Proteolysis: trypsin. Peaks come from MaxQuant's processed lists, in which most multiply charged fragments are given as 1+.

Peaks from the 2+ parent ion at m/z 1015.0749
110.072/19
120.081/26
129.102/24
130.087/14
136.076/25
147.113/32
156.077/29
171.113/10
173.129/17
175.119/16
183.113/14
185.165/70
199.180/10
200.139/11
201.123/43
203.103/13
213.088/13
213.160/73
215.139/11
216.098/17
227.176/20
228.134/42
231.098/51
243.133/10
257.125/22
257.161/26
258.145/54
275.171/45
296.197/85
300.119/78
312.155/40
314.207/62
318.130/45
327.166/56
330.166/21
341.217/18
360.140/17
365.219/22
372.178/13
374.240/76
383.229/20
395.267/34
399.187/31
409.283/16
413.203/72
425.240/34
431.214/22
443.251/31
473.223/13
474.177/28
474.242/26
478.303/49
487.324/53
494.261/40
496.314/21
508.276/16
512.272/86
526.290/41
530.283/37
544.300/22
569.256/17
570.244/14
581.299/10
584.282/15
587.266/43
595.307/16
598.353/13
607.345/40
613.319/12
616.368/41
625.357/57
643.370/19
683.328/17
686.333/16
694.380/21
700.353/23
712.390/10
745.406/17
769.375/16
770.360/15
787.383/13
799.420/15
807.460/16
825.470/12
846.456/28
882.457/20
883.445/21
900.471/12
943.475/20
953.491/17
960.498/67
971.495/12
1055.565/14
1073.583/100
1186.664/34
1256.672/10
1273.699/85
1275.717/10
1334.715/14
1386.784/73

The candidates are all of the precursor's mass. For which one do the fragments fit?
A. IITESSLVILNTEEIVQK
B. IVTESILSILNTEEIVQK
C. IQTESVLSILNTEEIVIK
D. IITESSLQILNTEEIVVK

IVTESILSILNTEEIVQK, choice B. b and y ions matched to peaks: 13 for A, 17 for B, 1 for C and 4 for D.

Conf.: 0.99
Labelled peaks: y1-H2O (129.10); y1-NH3 (130.09); y1 (147.11); internal VT-CO (173.13); internal VT-H2O (183.11); a2 (185.17); internal IL-CO (199.18); internal LN-CO (200.14); internal VT (201.12); internal TE-CO (203.10); internal TE-H2O (213.09); b2 (213.16); internal EI-CO (215.14); internal NT (216.10); internal IL (227.18); internal LN (228.13); internal TE (231.10); internal EI (243.13); y2-H2O (257.16); y2-NH3 (258.15); y2 (275.17); b3-H2O (296.20); internal TES-H2O (300.12); internal VTE-H2O (312.16); b3 (314.21); internal TES (318.13); internal VTE (330.17); internal ILN (341.22); internal TEE (360.14); internal EEI (372.18); y3 (374.24); b4-H2O (425.24); internal TESI (431.21); b4 (443.25); internal TEEI (473.22); y4 (487.32); b5-H2O (512.27); b5 (530.28); y5-H2O (598.35); y5 (616.37); b6-H2O (625.36); b6 (643.37); y6 (745.41); b8-H2O (825.47); y7 (846.46); y8-NH3 (943.48); y8 (960.50); y9-H2O (1055.57); y9 (1073.58); y10 (1186.66); y11-NH3 (1256.67); y11 (1273.70); y12 (1386.78)